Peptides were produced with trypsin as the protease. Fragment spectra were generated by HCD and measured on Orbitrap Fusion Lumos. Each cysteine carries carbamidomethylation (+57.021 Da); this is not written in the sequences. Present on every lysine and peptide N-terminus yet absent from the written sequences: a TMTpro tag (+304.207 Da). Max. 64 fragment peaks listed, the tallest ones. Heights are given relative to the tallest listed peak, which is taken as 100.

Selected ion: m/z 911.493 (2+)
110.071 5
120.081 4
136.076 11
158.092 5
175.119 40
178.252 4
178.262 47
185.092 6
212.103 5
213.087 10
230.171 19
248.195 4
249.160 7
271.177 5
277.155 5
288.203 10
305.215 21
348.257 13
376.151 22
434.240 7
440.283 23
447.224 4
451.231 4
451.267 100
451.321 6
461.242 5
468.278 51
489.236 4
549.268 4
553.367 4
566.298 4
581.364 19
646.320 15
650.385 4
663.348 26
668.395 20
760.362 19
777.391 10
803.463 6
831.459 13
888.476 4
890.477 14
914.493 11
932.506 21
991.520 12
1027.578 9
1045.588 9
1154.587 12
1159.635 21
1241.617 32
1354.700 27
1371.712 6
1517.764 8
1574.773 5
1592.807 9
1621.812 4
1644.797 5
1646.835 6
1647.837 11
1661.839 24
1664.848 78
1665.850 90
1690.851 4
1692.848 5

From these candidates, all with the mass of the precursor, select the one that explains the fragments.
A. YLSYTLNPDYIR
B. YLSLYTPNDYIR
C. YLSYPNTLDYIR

A, peptide YLSYTLNPDYIR.

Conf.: 99%
Marked peaks: 136.08 (imm. Y); 158.09 (y1-NH3); 175.12 (y1); 185.09 (int PD-CO); 212.10 (int NP); 213.09 (int PD); 249.16 (int YI-CO); 271.18 (y2-NH3); 277.16 (int YI); 288.20 (y2); 305.22 (tag ion); 376.15 (int PDY); 434.24 (y3-NH3); 440.28 (a1); 451.27 (y3); 468.28 (b1); 489.24 (int PDYI); 549.27 (y4-NH3); 553.37 (a2); 566.30 (y4); 581.36 (b2); 646.32 (y5-NH3); 650.39 (b3-H2O); 663.35 (y5); 668.40 (b3); 760.36 (y6-NH3); 777.39 (y6); 803.46 (a4); 831.46 (b4); 890.48 (y7); 914.49 (b5-H2O); 932.51 (b5); 991.52 (y8); 1027.58 (b6-H2O); 1045.59 (b6); 1154.59 (y9); 1159.64 (b7); 1241.62 (y10); 1354.70 (y11); 1371.71 (b9)